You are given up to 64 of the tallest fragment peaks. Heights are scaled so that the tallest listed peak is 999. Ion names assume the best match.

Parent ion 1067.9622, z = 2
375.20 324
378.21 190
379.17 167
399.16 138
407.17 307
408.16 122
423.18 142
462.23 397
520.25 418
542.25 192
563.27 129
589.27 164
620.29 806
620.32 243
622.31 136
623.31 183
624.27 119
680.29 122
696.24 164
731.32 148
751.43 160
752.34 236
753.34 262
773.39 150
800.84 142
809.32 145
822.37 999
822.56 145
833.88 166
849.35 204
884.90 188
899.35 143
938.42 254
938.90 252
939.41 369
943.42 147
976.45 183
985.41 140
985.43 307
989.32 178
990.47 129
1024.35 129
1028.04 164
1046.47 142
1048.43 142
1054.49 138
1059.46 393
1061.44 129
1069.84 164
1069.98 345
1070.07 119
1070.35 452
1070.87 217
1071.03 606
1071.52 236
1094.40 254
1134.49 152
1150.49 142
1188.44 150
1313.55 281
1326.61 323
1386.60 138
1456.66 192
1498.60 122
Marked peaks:
mz,ion
375.20,y_3
379.17,a_3
407.17,b_3
462.23,y_4
520.25,b_4
563.27,y_5
620.29,y_6
680.29,b_5
809.32,b_6
822.37,y_8
938.42,y_16²⁺
985.43,y_9
1059.46,precursor-NH3²⁺
1150.49,b_9
1313.55,b_10
1326.61,y_12
1498.60,b_12-NH3
Leading candidate: C[Carbamidomethyl]VFIC[Carbamidomethyl]ENNLYAMGTSAER (prob. 0.99)
Precursor mass error: -8.6 ppm | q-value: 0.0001 | Specificity: one end was not made by the enzyme

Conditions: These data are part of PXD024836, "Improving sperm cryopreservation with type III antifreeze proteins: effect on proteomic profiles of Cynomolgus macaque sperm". Sample conditions: organism: Macaca fascicularis; material: sperm. Cleavage enzyme: trypsin. These spectra were measured on timsTOF Pro.